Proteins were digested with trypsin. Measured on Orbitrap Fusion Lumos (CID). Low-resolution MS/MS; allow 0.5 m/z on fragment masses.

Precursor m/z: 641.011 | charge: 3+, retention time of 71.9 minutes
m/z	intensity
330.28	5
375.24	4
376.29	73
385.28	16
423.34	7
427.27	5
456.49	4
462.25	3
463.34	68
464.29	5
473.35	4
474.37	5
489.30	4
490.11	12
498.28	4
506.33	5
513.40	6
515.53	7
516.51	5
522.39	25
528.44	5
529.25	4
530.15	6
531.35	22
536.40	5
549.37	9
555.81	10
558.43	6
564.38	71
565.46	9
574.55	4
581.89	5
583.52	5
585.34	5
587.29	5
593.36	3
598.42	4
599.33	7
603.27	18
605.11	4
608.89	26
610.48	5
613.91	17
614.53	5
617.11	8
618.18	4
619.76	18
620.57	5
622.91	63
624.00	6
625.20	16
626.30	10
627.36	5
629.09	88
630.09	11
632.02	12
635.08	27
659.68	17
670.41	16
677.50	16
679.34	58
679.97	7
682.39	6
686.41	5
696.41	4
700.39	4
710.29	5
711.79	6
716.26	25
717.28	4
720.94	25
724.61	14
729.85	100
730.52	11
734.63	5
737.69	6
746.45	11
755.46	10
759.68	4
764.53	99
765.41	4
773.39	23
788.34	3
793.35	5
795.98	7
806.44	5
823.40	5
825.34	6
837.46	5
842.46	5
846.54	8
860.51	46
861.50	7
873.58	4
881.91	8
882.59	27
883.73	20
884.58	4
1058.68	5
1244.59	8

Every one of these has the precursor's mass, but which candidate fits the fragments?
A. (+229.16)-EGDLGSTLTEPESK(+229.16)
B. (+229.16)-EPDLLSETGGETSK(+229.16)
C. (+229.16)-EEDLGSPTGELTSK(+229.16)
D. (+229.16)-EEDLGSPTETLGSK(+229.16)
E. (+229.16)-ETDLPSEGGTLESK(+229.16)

C, that is, (+229.16)-EEDLGSPTGELTSK(+229.16). Matched b and y ions stand at 6 for A, 7 for B, 14 for C, 12 for D and 5 for E.

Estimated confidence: 99%
Fragment annotation: 376.29: y(1); 463.34: y(2); 564.38: y(3); 677.50: y(4); 806.44: y(5); 531.35: y(8)++; 603.27: b(3); 716.26: b(4); 860.51: b(6); 1058.68: b(8); 1244.59: b(10); 622.91: b(10)++; 679.34: b(11)++; 729.85: b(12)++; 846.54: y(6)-NH3; 522.39: y(8)-H2O++; 585.34: b(3)-H2O; 755.46: b(5)-H2O; 842.46: b(6)-H2O; 549.37: b(9)-H2O++; 613.91: b(10)-H2O++; 670.41: b(11)-H2O++; 720.94: b(12)-H2O++; 764.53: b(13)-H2O++; 773.39: b(5) or b(13)++; 635.08: p-H2O+++; 464.29: y(2) M+1; 565.46: y(3) M+1; 717.28: b(4) M+1; 861.50: b(6) M+1